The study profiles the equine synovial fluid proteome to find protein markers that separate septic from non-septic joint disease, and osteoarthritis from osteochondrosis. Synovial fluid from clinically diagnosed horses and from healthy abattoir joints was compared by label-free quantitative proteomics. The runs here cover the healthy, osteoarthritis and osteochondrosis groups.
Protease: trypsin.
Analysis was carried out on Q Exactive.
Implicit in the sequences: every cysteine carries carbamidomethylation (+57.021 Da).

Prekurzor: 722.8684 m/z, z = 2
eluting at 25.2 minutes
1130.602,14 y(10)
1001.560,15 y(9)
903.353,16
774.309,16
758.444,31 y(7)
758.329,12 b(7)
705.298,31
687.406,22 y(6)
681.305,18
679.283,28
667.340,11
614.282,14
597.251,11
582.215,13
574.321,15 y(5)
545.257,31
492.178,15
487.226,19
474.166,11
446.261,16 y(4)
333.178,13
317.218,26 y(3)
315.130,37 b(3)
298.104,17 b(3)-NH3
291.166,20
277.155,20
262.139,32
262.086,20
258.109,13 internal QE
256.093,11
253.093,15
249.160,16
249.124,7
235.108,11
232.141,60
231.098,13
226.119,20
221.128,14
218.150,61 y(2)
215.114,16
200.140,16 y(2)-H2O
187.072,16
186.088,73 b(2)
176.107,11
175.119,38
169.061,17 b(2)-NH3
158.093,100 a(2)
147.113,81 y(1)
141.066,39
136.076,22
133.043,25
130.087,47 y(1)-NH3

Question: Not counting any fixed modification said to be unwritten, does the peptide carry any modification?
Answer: Nope.

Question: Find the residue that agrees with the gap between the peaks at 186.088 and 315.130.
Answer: The separation is 129.042, consistent with glutamate (E) at residue mass 129.043.

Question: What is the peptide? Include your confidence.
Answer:
- NAEEDKAIQEVAK - very strong

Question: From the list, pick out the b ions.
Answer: b2, b3 and b7.

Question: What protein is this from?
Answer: Mannose-binding protein C (MBL2, F7CI62), residues 166 to 178.

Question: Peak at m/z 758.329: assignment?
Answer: m/z 758.329 is identified as b(7), representing the first 7 residues (NAEEDKA), charge 1+.